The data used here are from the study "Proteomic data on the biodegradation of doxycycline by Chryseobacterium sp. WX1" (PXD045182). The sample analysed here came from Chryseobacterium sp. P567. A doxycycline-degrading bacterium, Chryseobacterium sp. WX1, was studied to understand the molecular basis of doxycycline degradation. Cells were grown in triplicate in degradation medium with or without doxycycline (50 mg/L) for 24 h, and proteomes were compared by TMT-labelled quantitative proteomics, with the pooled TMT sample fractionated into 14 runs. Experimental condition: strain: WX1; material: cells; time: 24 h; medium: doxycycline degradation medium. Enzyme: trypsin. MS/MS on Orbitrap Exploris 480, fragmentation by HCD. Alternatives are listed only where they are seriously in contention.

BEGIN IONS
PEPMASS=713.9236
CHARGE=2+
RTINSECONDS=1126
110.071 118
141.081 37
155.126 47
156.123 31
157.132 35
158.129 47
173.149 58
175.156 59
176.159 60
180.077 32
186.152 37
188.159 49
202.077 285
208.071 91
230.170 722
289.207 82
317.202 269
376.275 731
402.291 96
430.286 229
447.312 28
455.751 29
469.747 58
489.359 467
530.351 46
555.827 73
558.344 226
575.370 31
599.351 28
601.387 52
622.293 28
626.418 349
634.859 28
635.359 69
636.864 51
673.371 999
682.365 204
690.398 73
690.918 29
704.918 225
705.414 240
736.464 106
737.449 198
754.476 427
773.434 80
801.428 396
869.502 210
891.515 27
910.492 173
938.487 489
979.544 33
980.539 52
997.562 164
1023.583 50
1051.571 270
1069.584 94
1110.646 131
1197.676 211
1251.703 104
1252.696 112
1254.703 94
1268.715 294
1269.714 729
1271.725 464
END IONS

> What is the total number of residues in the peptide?
8 residues long.

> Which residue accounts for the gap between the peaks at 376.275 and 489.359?
The residue mass of leucine or isoleucine (L/I) is 113.084, which matches the gap of 113.084.

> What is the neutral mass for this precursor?
In daltons, 1425.833, from (m/z − 1.00728) × 2.

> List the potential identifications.
[+229.1629]-SLQDQHLK[+229.1629]
Assignment confidence: confident, 99%
Lower-ranked matches: none found

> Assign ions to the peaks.
110.071: Imm-H
230.170: whole tag
289.207: a1
317.202: b1
376.275: y1
402.291: a2
430.286: b2
469.747: b6++
489.359: y2
530.351: a3
555.827: y7++
558.344: b3
626.418: y3
673.371: b4
704.918: precursor-H2O++
705.414: precursor-NH3++
736.464: y4-H2O
737.449: y4-NH3
754.476: y4
773.434: a5
801.428: b5
869.502: y5
910.492: a6
938.487: b6
979.544: y6-H2O
980.539: y6-NH3
997.562: y6
1023.583: a7
1051.571: b7
1110.646: y7

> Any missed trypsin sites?
Count: 0.